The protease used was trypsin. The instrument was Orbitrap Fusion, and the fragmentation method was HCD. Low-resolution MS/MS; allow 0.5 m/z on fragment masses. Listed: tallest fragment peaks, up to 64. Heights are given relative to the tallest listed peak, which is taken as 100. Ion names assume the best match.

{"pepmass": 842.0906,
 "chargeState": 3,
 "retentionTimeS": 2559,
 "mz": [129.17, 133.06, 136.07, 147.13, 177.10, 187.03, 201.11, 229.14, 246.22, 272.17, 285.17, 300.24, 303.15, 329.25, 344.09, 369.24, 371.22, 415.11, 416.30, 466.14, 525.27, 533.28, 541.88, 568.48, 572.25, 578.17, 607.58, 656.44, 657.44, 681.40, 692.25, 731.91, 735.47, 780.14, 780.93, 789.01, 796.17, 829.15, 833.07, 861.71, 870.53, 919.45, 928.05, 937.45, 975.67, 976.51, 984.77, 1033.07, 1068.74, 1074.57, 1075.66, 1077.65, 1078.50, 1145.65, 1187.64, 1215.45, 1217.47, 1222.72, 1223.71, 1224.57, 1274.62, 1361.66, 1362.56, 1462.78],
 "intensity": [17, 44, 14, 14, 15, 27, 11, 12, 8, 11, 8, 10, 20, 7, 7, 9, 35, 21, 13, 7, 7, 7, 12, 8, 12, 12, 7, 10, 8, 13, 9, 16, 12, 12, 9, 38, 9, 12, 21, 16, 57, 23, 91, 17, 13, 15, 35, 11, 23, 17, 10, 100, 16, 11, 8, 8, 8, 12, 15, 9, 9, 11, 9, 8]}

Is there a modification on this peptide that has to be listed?
No, none to report.

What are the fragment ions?
y1 at 147.13, y2 at 246.22, y3 at 303.15, y4 at 416.30, y6 at 572.25, y7 at 735.47, y9 at 937.45, y10 at 1074.57, y11 at 1145.65, y12 at 1274.62, y13 at 1361.66, y14 at 1462.78, y14^2+ at 731.91, y15^2+ at 789.01, y16^2+ at 870.53, y17^2+ at 928.05, y18^2+ at 984.77, y20^2+ at 1077.65, b3 at 371.22, y1-18 at 129.17, y2-17 at 229.14, y3-18 at 285.17, y18-18^2+ at 975.67, y19-18^2+ at 1033.07, y20-18^2+ at 1068.74, a2 at 187.03, y13^2+ or b12-18^2+ at 681.40, immonium Y at 136.07, y10 iso1 at 1075.66, y13 iso1 at 1362.56

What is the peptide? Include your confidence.
1. TLRADIDYNTSEAHTTYGVIGVK (confident, 99%)

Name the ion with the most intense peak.
The ion y20^2+ gives the peak at m/z 1077.65; it corresponds to the last 20 residues (ADIDYNTSEAHTTYGVIGVK), charge 2+.

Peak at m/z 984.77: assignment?
The ion y18^2+ gives the peak at m/z 984.77; it corresponds to the last 18 residues (IDYNTSEAHTTYGVIGVK), charge 2+.